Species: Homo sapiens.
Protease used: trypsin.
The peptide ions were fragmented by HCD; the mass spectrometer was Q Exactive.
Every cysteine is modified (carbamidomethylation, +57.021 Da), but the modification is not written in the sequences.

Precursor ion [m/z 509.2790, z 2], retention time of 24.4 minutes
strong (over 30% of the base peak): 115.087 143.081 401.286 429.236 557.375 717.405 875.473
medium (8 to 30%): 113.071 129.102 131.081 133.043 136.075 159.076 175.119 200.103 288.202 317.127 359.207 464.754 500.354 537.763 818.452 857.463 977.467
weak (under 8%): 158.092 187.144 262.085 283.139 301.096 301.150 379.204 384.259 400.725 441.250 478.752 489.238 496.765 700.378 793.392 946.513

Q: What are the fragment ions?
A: 115.09 [a2] | 131.08 [internal GT-CO] | 133.04 [immonium C(cam)] | 143.08 [b2] | 158.09 [y1-NH3] | 159.08 [internal GT] | 175.12 [y1] | 200.10 [b3] | 262.09 [internal TC] | 283.14 [b4-H2O] | 288.20 [y2] | 301.15 [b4] | 317.13 [internal CGV] | 359.21 [y6²⁺] | 384.26 [y3-NH3] | 400.73 [y7-H2O²⁺] | 401.29 [y3] | 429.24 [y8-H2O²⁺] | 464.75 [y9-H2O²⁺] | 500.35 [y4] | 557.38 [y5] | 700.38 [y6-NH3] | 717.41 [y6] | 818.45 [y7] | 857.46 [y8-H2O] | 875.47 [y8] | 946.51 [y9]

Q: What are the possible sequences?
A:
1. AAGTCGVLLR (0.99)

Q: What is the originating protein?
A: Large ribosomal subunit protein uL2m (MRPL2, Q5T653), residues 209 to 218.

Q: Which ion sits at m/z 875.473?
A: mz=875.473; ion=y8; description=the last 8 residues (GTCGVLLR), charge 1+

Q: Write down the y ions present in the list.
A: y1, y2, y3, y4, y5, y6, y7, y8 and y9.

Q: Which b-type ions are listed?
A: b2, b3 and b4.